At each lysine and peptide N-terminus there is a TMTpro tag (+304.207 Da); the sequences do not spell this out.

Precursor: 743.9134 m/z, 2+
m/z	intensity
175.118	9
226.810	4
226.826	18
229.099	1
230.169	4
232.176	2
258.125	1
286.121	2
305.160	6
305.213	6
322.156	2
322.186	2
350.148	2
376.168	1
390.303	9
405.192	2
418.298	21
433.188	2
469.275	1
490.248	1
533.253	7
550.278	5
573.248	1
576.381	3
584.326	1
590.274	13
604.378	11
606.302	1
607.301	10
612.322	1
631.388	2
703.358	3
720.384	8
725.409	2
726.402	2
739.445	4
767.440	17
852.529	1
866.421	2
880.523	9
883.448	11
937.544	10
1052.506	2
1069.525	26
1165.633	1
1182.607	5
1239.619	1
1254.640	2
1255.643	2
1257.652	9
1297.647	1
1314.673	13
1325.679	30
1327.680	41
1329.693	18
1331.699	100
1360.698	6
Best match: LWYIGPMFR
Conf.: 99%
Mass error: -0.3 ppm
Intensity explained: 42%
Bonds covered: 7 of 8
Measured neutral mass: 1485.812 Da
Residues the ladder does not order: P6-M7
Marked peaks: y1 +R at 175.12, y2 +F at 322.19, y4 +PM at 550.28, y5 +G at 607.30, y6 +I at 720.38, y7 +Y at 883.45, y8 +W at 1069.53, b1 +L at 418.30, b2 +W at 604.38, b3 +Y at 767.44, b4 +I at 880.52, b5 +G at 937.54, b7 +PM at 1165.63, y2-NH3 at 305.16, y4-NH3 at 533.25, y5-NH3 at 590.27, y6-NH3 at 703.36, y7-NH3 at 866.42, y8-NH3 at 1052.51, a1 at 390.30, a2 at 576.38, a3 at 739.45, a4 at 852.53, internal GPM at 286.12, internal PMF at 376.17, internal GPMF at 433.19, tag ion at 305.21

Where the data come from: The peptides result from digestion with trypsin. Instrument for these spectra: Orbitrap Fusion Lumos.